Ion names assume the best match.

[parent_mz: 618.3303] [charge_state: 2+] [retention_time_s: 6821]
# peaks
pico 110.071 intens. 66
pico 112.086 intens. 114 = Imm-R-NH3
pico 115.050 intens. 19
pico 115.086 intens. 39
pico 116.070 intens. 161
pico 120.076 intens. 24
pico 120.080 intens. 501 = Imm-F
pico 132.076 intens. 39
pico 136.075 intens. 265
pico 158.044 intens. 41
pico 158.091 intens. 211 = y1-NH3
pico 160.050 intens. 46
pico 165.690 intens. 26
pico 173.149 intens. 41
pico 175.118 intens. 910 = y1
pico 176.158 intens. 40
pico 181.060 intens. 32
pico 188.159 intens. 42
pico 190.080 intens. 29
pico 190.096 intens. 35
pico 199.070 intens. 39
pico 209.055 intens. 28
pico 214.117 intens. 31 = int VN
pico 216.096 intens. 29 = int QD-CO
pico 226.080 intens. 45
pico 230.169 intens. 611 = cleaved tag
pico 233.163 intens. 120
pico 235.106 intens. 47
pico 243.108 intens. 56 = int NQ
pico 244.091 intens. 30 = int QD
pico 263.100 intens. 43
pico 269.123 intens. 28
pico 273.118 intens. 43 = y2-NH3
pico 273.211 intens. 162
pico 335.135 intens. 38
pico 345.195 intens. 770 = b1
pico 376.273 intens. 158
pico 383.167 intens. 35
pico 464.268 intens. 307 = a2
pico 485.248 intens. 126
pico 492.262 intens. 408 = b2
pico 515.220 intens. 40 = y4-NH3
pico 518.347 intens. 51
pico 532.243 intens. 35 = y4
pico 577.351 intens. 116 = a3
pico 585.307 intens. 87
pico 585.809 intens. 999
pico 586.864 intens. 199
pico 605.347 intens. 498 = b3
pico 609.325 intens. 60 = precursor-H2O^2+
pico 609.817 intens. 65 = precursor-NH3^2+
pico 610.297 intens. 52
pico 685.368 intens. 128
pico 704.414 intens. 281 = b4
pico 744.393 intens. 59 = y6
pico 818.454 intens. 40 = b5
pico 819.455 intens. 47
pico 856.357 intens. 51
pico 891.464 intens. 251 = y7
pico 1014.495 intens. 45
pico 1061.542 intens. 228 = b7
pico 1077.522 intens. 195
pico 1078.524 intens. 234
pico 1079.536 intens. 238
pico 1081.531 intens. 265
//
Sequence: (tmt)-DFLVNQDR, probability 0.99
Molecular formula: C51[13C]4H87N14[15N]O17
Calculated mass: 1234.6509 Da
Precursor mass error: -3.9 ppm
Intensity explained: 56%
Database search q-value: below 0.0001
Order not fixed by the main ion series: Q6-D7

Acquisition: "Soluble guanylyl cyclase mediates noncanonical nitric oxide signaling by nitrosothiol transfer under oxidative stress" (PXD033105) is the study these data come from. Species in the dataset: Mus musculus and Rattus norvegicus. The protein sample was treated with trypsin for digestion. Mass spectrometer: Q Exactive HF.